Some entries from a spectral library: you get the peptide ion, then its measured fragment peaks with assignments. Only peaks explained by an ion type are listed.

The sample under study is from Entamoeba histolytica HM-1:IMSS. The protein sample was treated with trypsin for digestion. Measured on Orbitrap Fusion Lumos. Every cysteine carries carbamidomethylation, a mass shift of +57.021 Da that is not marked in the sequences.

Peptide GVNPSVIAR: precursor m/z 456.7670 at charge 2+
129.1021   10000 [a2]
157.0971   3120 [b2]
158.0924   308 [y1-NH3]
167.0812   662 [internal PS-H2O]
175.1189   2144 [y1]
184.1077   386 [internal NP-CO]
185.0920   421 [internal PS]
212.1031   481 [internal NP]
246.1561   1207 [y2]
271.1397   784 [b3]
321.7001   3247 [y6++]
359.2402   1868 [y3]
545.3399   2480 [y5]
624.3810   390 [y6-H2O]
642.3925   9429 [y6]
756.4349   3262 [y7]
Reliability: 0.99

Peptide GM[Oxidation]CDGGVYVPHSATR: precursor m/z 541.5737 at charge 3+
175.1191   340 [y1]
205.0642   1283 [b2]
214.1183   344 [internal GGV]
230.0773   493 [internal DGG]
235.1192   641 [internal PH]
235.1438   471 [internal VY-CO]
248.0704   156 [internal CD-CO]
263.1396   386 [internal VY]
276.0648   499 [internal CD]
286.1510   981 [y5++]
301.0968   379 [b3-CH4SO]
320.1606   199 [internal GVY]
325.6724   374 [y6-H2O++]
329.1455   721 [internal DGGV]
333.0860   373 [internal CDG]
334.6773   2783 [y6++]
347.2042   371 [y3]
365.0943   186 [b3]
377.1816   473 [internal GGVY]
384.2119   243 [y7++]
390.1075   679 [internal CDGG]
434.2360   1355 [y4]
465.7440   292 [y8++]
571.2941   793 [y5]
629.2350   587 [b7-CH4SO]
650.3337   269 [y6-H2O]
651.3216   372 [y6-NH3]
668.3468   10000 [y6]
693.2305   269 [b7]
767.4144   1461 [y7]
792.2968   580 [b8-CH4SO]
891.3632   179 [b9-CH4SO]
930.4779   2588 [y8]
1029.5437   225 [y9]
1086.5658   252 [y10]
1143.5912   563 [y11]
Reliability: 0.99

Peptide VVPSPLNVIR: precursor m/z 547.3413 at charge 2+
171.1491   5190 [a2]
175.1188   1741 [y1]
199.1440   1506 [b2]
356.2291   7588 [y6++]
399.7450   1032 [y7++]
448.2721   2350 [y8++]
501.3147   1863 [y4]
614.3977   1366 [y5]
711.4503   10000 [y6]
798.4818   3381 [y7]
895.5344   9282 [y8]
Reliability: 0.99

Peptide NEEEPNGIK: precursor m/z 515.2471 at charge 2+
129.1022   3159 [y1-H2O]
130.0865   1936 [y1-NH3]
147.1129   3071 [y1]
216.0978   5161 [a2]
226.0819   1709 [b2-H2O]
227.0674   664 [b2-NH3]
241.0818   1143 [internal EE-H2O]
244.0927   3931 [b2]
259.0921   659 [internal EE]
260.1969   650 [y2]
269.1246   1610 [internal PNG]
317.2195   1121 [y3]
356.1073   982 [b3-NH3]
373.1360   964 [b3]
382.2084   1062 [internal PNGI]
414.2334   595 [y4-NH3]
511.2887   1005 [y5-NH3]
528.3138   10000 [y5]
639.3475   4270 [y6-H2O]
657.3543   4302 [y6]
768.3873   1996 [y7-H2O]
786.3965   6187 [y7]
915.4417   1147 [y8]
Reliability: 0.99